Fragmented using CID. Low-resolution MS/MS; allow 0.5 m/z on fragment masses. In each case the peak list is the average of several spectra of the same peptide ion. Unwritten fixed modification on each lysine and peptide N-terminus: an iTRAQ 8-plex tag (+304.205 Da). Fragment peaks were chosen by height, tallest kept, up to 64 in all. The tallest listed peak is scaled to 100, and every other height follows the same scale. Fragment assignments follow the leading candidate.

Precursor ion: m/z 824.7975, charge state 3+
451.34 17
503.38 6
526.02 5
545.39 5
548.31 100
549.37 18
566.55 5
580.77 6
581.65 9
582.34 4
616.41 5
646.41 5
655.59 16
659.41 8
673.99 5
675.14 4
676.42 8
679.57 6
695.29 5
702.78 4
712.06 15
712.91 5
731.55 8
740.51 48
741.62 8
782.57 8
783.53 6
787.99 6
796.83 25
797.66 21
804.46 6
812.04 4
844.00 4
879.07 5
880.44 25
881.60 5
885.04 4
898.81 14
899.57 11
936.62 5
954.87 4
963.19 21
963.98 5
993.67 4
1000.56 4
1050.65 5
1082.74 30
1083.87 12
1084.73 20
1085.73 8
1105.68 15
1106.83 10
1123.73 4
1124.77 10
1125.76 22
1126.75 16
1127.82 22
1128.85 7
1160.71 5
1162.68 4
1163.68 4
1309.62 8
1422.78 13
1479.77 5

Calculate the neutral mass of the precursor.
The neutral mass is 2471.371 Da, from (m/z − 1.00728) × 3.

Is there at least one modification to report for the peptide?
No, nothing to report.

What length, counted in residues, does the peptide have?
Peptide length = 18 residues.

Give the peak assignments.
451.34 (y_1+ +K); 548.31 (y_2+ +P); 676.42 (y_3+ +Q); 880.44 (y_5+ +GF); 993.67 (y_6+ +I); 1050.65 (y_7+ +G); 526.02 (y_7++); 1163.68 (y_8+ +L); 804.46 (b_5+); 1105.68 (b_8+ +MGI); 1162.68 (b_9+ +G); 581.65 (b_9++); 1309.62 (b_10+ +F); 655.59 (b_10++); 1422.78 (b_11+ +L); 712.06 (b_11++); 1479.77 (b_12+ +G); 740.51 (b_12++); 796.83 (b_13++ +I); 963.19 (b_16++ +GFQ); 659.41 (y_3-NH3+); 787.99 (b_13-H2O++); 549.37 (y_2+ 13C); 881.60 (y_5+ 13C); 1106.83 (b_8+ 13C)

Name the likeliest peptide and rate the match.
- AVAEEMGIGFLGIGFQPK	0.99

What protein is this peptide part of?
Glutamate--cysteine ligase, chloroplastic (GSH1, P46309), residues 198 to 215.